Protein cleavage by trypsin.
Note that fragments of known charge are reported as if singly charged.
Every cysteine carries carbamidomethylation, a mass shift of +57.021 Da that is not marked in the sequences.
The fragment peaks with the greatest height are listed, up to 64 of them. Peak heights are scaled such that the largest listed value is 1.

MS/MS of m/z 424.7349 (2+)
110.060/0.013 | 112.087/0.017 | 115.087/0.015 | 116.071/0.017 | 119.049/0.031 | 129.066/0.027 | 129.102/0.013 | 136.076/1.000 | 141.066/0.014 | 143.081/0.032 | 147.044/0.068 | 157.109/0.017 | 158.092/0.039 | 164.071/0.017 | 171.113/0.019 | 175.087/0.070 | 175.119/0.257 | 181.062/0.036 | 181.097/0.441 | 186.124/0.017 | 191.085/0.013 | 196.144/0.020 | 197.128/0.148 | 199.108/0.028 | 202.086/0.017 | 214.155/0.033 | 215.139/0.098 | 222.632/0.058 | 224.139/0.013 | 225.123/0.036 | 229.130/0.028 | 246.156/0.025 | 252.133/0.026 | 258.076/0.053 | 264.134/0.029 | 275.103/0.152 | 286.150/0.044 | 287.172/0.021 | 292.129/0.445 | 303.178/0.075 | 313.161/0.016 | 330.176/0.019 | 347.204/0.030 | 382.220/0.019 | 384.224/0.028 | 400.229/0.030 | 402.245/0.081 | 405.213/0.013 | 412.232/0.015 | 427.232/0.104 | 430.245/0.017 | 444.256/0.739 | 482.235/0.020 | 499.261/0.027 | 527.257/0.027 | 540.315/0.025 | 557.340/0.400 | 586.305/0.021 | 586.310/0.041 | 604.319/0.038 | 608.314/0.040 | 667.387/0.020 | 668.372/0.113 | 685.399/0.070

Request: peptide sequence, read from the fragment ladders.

The precursor sits at m/z 424.7349 with charge 2+, so the neutral mass is 847.455 Da.

Take water plus a proton (19.018) as the start and read the y series from the C-terminus:
y1 175.119: +156.101 = R
y2 246.156: +71.037 = A
y3 347.204: +101.048 = T
y4 444.256: +97.052 = P
y5 557.340: +113.084 = L/I
y6 685.399: +128.059 = Q
From the final y ion to the whole peptide (MH+): 163.06 = Y

b ions in order from the N-terminus, measured from a proton (1.007):
b2 292.129: +291.122 = a gap that may be Q + Y (this step gives no order)
b3 405.213: +113.084 = L/I

Spectrum assigned to YQIPTAR (calc. 847.455 Da). The mass differences alone cannot distinguish L from I.

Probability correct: 0.99
Peak labels:
  112.087 imm(R-NH3)
  136.076 imm(Y)
  157.109 y1-H2O
  158.092 y1-NH3
  171.113 internal PT-CO
  175.119 y1
  181.097 internal PT-H2O
  199.108 internal PT
  222.632 y4 2+
  229.130 y2-NH3
  246.156 y2
  264.134 a2
  275.103 b2-NH3
  292.129 b2
  330.176 y3-NH3
  347.204 y3
  405.213 b3
  427.232 y4-NH3
  444.256 y4
  540.315 y5-NH3
  557.340 y5
  667.387 y6-H2O
  668.372 y6-NH3
  685.399 y6